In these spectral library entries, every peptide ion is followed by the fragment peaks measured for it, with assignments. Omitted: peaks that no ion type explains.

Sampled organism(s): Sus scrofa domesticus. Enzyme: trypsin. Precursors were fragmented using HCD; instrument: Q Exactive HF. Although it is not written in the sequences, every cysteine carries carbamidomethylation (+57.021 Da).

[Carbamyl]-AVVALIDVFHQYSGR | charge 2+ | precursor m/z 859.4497
101.071,3 [imm(Q)]; 115.051,3 [b1+]; 120.081,10 [imm(F)]; 136.076,14 [imm(Y)]; 143.118,4 [VA-CO internal];
158.093,5 [y1-NH3+]; 171.113,7 [VA internal]; 175.119,5 [y1+]; 185.129,4 [AL internal]; 186.124,9 [a2+];
214.119,83 [b2+]; 232.141,4 [y2+]; 251.101,3 [YS internal]; 270.181,9 [VVA internal]; 284.197,7 [VAL internal];
285.193,8 [a3+]; 313.187,100 [b3+]; 319.174,7 [y3+]; 384.225,92 [b4+]; 447.719,4 [y7++];
482.239,8 [y4+]; 497.310,19 [b5+]; 593.263,5 [y5-NH3+]; 610.296,14 [y5+]; 667.845,8 [y11++];
700.368,6 [b12++]; 703.362,8 [y12++]; 747.355,27 [y6+]; 752.900,6 [y13++]; 894.417,28 [y7+];
993.492,31 [y8+]; 1091.501,5 [y9-NH3+]; 1108.514,57 [y9+]; 1221.601,51 [y10+]; 1334.680,31 [y11+];
1405.724,27 [y12+]; 1504.801,9 [y13+]
Confidence: 0.90